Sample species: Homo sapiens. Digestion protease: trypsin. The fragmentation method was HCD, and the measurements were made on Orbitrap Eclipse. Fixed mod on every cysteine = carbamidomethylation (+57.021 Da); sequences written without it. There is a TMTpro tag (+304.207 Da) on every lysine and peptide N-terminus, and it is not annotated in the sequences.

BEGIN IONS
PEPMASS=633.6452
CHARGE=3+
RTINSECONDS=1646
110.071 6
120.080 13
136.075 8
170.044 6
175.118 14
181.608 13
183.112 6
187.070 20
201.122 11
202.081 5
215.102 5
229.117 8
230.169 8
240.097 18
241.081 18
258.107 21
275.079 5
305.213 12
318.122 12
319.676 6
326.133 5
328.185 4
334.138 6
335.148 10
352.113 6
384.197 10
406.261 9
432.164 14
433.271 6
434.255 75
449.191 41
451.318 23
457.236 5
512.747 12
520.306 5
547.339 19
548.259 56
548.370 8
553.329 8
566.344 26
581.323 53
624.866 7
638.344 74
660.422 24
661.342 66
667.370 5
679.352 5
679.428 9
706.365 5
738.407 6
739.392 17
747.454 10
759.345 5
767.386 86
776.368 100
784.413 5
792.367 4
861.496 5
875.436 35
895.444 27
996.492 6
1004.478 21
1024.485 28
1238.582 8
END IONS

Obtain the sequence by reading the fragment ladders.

The precursor at m/z 633.6452, charge 3+, has a neutral mass of 1897.914 Da.

y ladder (C-terminus first), start = water + proton (19.018):
y1 175.118: +156.100 = R
y2 335.148: +160.030 = C(+57.02)
y3 449.191: +114.043 = N
y4 548.259: +99.068 = V
y5 661.342: +113.083 = L/I
y6 776.368: +115.026 = D
y7 875.436: +99.068 = V
y8 1004.478: +129.042 = E
Whole peptide (MH+) minus the last y ion: 894.44 = an unread stretch

For the b series, read from the N-terminus and start from a proton (1.007):
b1 434.255: +433.248 = E with the terminal +304.21
b2 581.323: +147.068 = F
b3 638.344: +57.021 = G
b4 767.386: +129.042 = E
b5 895.444: +128.058 = Q
b6 1024.485: +129.041 = E
b8 1238.582: +214.097 = a mass that would fit D + V

With a calculated mass of 1897.916 Da, EFGEQEVDLVNCR is the matched peptide. Note that the steps do not separate L from I.

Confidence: secure
Fragment annotation: F immonium 120.080, y1 175.118, internal GE 187.070, internal EV-CO 201.122, internal VD 215.102, internal EV 229.117, internal EQ-H2O 240.097, internal EQ 258.107, internal NC 275.079, tag ion 305.213, y2-NH3 318.122, internal VDL 328.185, internal FGE 334.138, y2 335.148, a1 406.261, y3-NH3 432.164, b1 434.255, y3 449.191, y4 548.259, a2 553.329, b2 581.323, b3 638.344, y5 661.342, a4 739.392, y6-NH3 759.345, b4 767.386, y6 776.368, y7 875.436, b5 895.444, a6 996.492, y8 1004.478, b6 1024.485, b8 1238.582